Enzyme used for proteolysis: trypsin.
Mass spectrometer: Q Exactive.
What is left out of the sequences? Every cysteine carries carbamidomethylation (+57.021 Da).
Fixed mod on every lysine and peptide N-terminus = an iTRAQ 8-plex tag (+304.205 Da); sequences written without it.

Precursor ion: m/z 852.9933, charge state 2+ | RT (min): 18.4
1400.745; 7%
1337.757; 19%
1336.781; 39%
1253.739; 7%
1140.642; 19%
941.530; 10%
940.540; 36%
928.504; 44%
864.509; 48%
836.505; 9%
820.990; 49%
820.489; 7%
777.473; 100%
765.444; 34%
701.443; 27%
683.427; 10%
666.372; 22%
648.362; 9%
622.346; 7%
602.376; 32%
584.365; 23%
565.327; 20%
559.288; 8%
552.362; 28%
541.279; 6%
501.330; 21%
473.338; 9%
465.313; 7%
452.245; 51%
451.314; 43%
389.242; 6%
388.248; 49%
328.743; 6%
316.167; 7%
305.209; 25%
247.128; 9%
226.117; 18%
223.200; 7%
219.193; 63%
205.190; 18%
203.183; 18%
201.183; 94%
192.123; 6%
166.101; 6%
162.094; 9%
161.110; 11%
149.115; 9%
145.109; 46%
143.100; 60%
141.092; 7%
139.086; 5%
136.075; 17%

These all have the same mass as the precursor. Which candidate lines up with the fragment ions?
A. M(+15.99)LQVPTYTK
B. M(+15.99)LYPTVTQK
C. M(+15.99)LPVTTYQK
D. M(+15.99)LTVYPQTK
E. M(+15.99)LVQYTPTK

The peptide is M(+15.99)LTVYPQTK (D).

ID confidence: high, 99%
Marked peaks:
mz,ion
451.314,y1
552.362,y2
777.473,y4
389.242,y4²⁺
940.540,y5
1140.642,y7
1253.739,y8
452.245,b1
565.327,b2
666.372,b3
765.444,b4
928.504,b5
501.330,b2-CH4SO
602.376,b3-CH4SO
648.362,b3-H2O
701.443,b4-CH4SO
864.509,b5-CH4SO
820.990,precursor-CH4SO²⁺
136.075,Imm-Y
305.209,cleaved tag